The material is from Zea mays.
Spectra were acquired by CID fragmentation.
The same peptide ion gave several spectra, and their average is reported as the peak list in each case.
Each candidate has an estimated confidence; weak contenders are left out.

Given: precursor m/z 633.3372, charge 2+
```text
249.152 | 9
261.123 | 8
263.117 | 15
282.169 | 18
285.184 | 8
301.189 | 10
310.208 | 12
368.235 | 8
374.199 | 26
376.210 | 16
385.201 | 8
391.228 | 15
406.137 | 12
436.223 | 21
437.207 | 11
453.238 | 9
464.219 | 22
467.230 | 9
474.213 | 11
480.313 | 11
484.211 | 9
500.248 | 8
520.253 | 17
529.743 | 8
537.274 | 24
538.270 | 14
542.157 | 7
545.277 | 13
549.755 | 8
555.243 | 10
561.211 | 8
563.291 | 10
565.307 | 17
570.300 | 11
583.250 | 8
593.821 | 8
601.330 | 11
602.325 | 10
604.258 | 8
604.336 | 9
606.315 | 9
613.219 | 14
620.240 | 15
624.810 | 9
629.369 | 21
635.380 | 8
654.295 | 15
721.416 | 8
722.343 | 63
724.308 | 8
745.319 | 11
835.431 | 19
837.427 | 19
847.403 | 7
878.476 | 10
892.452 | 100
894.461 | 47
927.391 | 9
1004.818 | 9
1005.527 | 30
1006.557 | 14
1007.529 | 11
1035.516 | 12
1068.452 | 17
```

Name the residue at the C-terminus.
R, arginine.

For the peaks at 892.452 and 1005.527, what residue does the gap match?
The spacing comes out at 113.075. That corresponds to leucine or isoleucine (L/I), residue mass 113.084.

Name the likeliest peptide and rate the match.
- M(ox)LLGLNATGFGR - 0.99

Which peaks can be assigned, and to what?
{"261.123": "b2", "310.208": "b3-64", "374.199": "b3", "436.223": "y4", "480.313": "b5-64", "520.253": "y5-17", "537.274": "y5", "538.270": "y5 M+1", "601.330": "parent-64^2", "624.810": "parent-17^2", "722.343": "y7", "835.431": "y8", "892.452": "y9", "1005.527": "y10"}

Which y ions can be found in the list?
y4, y5, y7, y8, y9 and y10.